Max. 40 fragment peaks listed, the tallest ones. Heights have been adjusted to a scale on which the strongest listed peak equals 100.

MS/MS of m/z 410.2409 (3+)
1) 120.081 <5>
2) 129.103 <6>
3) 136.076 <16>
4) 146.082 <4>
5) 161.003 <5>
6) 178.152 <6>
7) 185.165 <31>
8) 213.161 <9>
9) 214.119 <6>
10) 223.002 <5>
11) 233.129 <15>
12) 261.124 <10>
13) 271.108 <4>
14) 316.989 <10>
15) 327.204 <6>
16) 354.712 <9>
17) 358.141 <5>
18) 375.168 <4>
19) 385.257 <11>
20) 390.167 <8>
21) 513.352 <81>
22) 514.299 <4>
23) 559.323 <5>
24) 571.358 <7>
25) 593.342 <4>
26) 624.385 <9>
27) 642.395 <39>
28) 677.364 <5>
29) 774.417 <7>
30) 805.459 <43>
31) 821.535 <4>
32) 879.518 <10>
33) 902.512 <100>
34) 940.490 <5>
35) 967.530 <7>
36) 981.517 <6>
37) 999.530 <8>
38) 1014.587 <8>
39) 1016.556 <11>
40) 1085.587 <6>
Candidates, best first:
#1 IVNPYEPIRK, very high
Mods: none
Molecular formula: C57H93N15O15
Calculated mass: 1227.6976 Da
Mass error: +2.7 ppm
Cleavages seen: 5 of 9
Measured neutral mass: 1227.701 Da
Residues whose order the peaks leave open: I1-V2, P7-K10
Peak labels:
  129.103 y1-H2O+
  136.076 imm(Y)
  185.165 a2+
  213.161 b2+
  214.119 internal VN
  233.129 internal PY-CO
  261.124 internal PY
  327.204 b3+
  375.168 internal NPY
  390.167 internal PYE
  513.352 y4+
  624.385 y5-H2O+
  642.395 y5+
  805.459 y6+
  902.512 y7+
  999.530 y8-NH3+
  1016.556 y8+

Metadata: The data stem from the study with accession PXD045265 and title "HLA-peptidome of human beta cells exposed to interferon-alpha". Source organism: Homo sapiens. Sample details: strain: ECN90 beta-cell line; material: pancreatic beta cells; treatment: interferon-alpha; fraction: odd HPLC fractions pool. Enzyme field: none; sample not digested. Instrument: Q Exactive HF.